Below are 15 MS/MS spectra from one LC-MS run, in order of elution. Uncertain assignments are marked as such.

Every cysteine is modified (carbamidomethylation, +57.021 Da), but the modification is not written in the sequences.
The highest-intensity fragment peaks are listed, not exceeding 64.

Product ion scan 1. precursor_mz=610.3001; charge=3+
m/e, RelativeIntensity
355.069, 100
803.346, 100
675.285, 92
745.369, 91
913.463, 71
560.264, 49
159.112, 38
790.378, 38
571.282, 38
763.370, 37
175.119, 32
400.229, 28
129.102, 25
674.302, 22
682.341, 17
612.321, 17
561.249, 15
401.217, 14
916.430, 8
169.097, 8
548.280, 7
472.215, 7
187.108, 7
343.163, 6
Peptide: SVEKSDVPALQN[+0.9840]CPQR - moderate; alternatively SVEKSDVPALQNCPQ[+0.9840]R - very weak; alternatively SVEKSDVPALQ[+0.9840]NCPQR - very weak
Interpreted peaks, assuming the first: y(1) = 175.119, y(3) = 400.229, y(4) = 560.264, y(5) = 675.285, y(6) = 803.346, y(7) = 916.430, b(2) = 187.108, b(7) = 745.369, b(9) = 913.463, b(2)-H2O = 169.097, a(2) = 159.112

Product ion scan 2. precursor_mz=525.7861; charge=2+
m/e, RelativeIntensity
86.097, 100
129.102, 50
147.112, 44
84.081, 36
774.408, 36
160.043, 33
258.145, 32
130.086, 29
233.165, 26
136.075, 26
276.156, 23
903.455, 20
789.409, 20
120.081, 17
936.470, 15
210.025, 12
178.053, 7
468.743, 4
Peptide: LFDRLEEK selected as M+1 - very strong
Interpreted peaks: y(1) = 147.112, y(2) = 276.156, y(6) = 789.409, y(7) = 936.470, y(7)^2 = 468.743, b(6) = 774.408, b(7) = 903.455, y(1)-H2O = 129.102, y(1)-NH3 = 130.086, y(2)-H2O = 258.145, a(2) = 233.165, Imm-K-NH3 = 84.081, Imm-L/I = 86.097, Imm-F = 120.081

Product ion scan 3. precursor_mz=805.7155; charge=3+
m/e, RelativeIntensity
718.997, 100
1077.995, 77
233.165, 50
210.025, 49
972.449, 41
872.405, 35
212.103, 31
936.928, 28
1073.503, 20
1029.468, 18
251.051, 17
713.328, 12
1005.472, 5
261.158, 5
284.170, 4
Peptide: FLPNAEGGVGERN[+0.9840]GVSCGSIEHK - weak; alternatively FLPNAEGGVGERN[+0.9840]GVSCGSLEHK - weak
Interpreted peaks, assuming the first: y(2) = 284.170, y(10) = 1073.503, y(17)^2 = 872.405, y(18)^2 = 936.928, y(19)^2 = 972.449, y(20)^2 = 1029.468, y(21)^2 = 1077.995, y(21)^3 = 718.997, b(2) = 261.158, a(2) = 233.165, internal-PN = 212.103

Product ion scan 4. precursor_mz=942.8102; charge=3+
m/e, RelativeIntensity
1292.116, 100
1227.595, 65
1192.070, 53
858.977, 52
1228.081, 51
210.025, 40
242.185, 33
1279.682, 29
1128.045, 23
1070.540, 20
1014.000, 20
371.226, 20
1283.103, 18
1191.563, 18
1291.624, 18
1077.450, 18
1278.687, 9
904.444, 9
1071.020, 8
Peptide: LKEAGAEITTGEDWIELDMHGKRPK selected as M+2 - very weak; alternatively LKEAGAELTTGEDWIELDMHGKRPK selected as M+2 - very weak
Interpreted peaks, assuming the first: y(19)^2 = 1128.045, y(21)^2 = 1192.070, y(22)^2 = 1227.595, y(23)^2 = 1292.116, y(24)^3 = 904.444, b(2) = 242.185, b(3) = 371.226, y(23)-H2O^2 = 1283.103

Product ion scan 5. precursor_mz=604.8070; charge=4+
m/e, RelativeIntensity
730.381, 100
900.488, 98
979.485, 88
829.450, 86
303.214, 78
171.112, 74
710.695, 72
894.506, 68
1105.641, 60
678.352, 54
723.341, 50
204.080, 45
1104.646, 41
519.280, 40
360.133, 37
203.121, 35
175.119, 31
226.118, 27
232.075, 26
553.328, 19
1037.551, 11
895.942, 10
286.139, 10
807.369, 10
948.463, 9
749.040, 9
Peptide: GLDPNKDQSYFLHAVGGQEIAR selected as M+1 - moderate; alternatively GLDPNKDQSYFLHAVGGEQIAR selected as M+1 - very weak
Interpreted peaks, assuming the first: y(1) = 175.119, y(7) = 730.381, y(8) = 829.450, y(9) = 900.488, y(10) = 1037.551, y(10)^2 = 519.280, y(16)^2 = 895.942, y(18)^3 = 678.352, y(19)^3 = 710.695, y(20)^3 = 749.040, b(2) = 171.112, b(3) = 286.139

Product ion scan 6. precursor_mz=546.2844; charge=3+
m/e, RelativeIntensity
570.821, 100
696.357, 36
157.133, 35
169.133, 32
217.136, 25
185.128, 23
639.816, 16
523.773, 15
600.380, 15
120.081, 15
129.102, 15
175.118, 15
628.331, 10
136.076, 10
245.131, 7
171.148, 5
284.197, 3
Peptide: LMLTMPASMSLERR selected as M+1 - moderate; alternatively LMLTMPASMSIERR selected as M+1 - very weak
Interpreted peaks, assuming the first: y(1) = 175.118, y(9)^2 = 523.773, y(11)^2 = 639.816, y(12)^2 = 696.357, b(2) = 245.131, a(2) = 217.136

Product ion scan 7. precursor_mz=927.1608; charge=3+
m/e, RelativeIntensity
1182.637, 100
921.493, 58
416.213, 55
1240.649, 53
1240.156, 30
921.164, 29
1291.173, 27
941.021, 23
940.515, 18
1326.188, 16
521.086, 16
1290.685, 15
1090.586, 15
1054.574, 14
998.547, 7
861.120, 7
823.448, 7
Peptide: KATN[+0.9840]GQALDLAAVEREQPLVPSFAPR - strong
Interpreted peaks: y(11) = 1240.649, y(17)^2 = 940.515, y(19)^2 = 1054.574, y(22)^2 = 1182.637, y(23)^2 = 1240.156, y(24)^2 = 1290.685, y(25)^2 = 1326.188, b(4) = 416.213, parent-H2O^3 = 921.164, parent-NH3^3 = 921.493, y(17)^2+i = 941.021

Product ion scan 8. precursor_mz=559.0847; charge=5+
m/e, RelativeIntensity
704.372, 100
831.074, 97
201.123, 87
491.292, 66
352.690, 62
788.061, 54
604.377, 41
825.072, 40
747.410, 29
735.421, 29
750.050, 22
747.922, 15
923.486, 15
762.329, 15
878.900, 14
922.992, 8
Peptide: VTVEDCLEHVDNRFELVMLSTKR selected as M+1 - strong
Interpreted peaks: y(4) = 491.292, y(5) = 604.377, y(6) = 735.421, y(12)^2 = 747.410, y(15)^2 = 922.992, y(19)^3 = 788.061, y(20)^3 = 831.074, b(2) = 201.123, y(15)^2+i = 923.486

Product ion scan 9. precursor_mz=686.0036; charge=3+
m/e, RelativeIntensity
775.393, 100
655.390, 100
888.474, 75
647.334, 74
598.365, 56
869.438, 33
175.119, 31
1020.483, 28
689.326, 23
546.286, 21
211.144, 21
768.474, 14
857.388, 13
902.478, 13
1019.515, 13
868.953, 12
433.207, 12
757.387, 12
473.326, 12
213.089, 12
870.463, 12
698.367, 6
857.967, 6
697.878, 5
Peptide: LNSDVDVNYM[+15.9949]IQTLREE selected as M+1 - strong
Interpreted peaks: y(3) = 433.207, y(4) = 546.286, y(5) = 647.334, y(6) = 775.393, y(7) = 888.474, b(8) = 857.388, y(6)-H2O = 757.387, y(7)-H2O = 870.463

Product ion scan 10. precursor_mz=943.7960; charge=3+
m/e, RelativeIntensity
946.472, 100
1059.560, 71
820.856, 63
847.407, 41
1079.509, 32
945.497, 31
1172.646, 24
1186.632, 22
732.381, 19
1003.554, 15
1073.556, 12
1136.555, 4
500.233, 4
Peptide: SPSEVDYTQYGIENALIVDNTGVWR selected as M+3 - strong
Interpreted peaks: y(6) = 732.381, y(7) = 847.407, y(8) = 946.472, y(9) = 1059.560, y(10) = 1172.646, b(5) = 500.233

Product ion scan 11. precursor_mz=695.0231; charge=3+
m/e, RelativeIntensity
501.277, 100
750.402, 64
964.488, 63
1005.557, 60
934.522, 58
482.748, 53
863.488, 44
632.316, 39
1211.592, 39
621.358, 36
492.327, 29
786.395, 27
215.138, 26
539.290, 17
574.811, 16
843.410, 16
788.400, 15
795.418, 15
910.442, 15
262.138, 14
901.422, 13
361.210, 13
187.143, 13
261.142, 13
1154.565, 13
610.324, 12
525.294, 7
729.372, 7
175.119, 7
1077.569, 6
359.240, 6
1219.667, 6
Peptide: ISMAIGAVQGPFDCYLALR selected as M+1 - weak; alternatively ISMAVGAIQGPFDCYLALR selected as M+1 - very weak
Interpreted peaks, assuming the first: y(1) = 175.119, y(3) = 359.240, y(6) = 795.418, y(7) = 910.442, y(9) = 1154.565, y(10) = 1211.592

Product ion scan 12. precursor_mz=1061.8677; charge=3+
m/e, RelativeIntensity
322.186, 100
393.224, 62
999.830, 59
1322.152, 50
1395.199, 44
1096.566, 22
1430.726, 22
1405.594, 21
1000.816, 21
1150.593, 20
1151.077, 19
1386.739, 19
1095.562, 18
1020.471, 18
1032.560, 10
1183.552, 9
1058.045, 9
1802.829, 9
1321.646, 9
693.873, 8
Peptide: ALHAFDQVADAWDLKDGNWRDLLGWAAK selected as M+1 - weak
Interpreted peaks: y(12) = 1386.739, y(12)^2 = 693.873, y(18)^2 = 1058.045, y(20)^2 = 1151.077, y(23)^2 = 1322.152, b(3) = 322.186, b(4) = 393.224

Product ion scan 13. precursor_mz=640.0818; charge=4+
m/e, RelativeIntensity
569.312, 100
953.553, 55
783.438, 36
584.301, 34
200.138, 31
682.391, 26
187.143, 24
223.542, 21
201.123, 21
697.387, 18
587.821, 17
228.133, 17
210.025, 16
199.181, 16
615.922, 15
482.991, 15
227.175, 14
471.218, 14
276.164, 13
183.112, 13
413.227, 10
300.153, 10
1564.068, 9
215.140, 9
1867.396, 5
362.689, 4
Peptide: DLDQLIEQINNSGYGLTLGVHTR selected as M+1 - strong
Interpreted peaks: y(2) = 276.164, y(3) = 413.227, y(5) = 569.312, y(6) = 682.391, y(6)^3 = 228.133, y(7) = 783.438, y(9) = 953.553, a(2) = 201.123, internal-LI-CO = 199.181, internal-LI = 227.175

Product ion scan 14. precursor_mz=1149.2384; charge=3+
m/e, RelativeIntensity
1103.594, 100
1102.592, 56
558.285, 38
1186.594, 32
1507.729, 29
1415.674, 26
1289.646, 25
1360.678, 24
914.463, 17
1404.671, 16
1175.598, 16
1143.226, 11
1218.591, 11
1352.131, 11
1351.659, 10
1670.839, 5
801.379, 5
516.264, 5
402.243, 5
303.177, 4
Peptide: LVSSEVKTAVEQEMNKYFADFLLENPNEAK selected as M+2 - weak; alternatively LVSSEVKTAVEQEMN[+0.9840]KYFADFLLENPNEAK selected as M+1 - very weak; alternatively LVSSEVKTAVEQ[+0.9840]EMNKYFADFLLENPNEAK selected as M+1 - very weak; alternatively LVSSEVKTAVEQEM[+15.9949]NKFFADFLLENPNEAK selected as M+2 - very weak
Interpreted peaks, assuming the first: y(5) = 558.285, y(7) = 801.379, y(8) = 914.463, y(11) = 1289.646, y(12) = 1360.678, y(13) = 1507.729, y(14) = 1670.839, b(5) = 516.264

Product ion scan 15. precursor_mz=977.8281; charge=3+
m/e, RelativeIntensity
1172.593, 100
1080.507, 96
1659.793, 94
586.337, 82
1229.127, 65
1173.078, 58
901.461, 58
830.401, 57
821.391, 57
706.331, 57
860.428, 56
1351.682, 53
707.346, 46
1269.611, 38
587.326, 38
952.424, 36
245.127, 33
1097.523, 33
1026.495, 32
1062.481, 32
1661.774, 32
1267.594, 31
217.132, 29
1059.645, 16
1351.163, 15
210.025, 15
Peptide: AASPFIALNMAAIPKDLMESELFGHEK selected as M+1 - weak
Interpreted peaks: y(14) = 1659.793, y(14)^2 = 830.401, y(19)^2 = 1080.507, y(21)^2 = 1172.593, y(22)^2 = 1229.127, y(24)^2 = 1351.163, b(6) = 587.326, y(14)-H2O^2 = 821.391, b(14)-NH3 = 1351.682, internal-PF-CO = 217.132, internal-PF = 245.127

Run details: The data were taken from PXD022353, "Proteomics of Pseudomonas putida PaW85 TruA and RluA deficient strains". Sample from Pseudomonas putida KT2440. Recorded for this sample: strain: PaW85 (KT2440 isogenic); material: whole cells; genotype: truA deletion; medium: M9 glucose + casamino acids; time: mid-log phase. The protein sample was treated with trypsin for digestion. Source instrument: LTQ Orbitrap XL.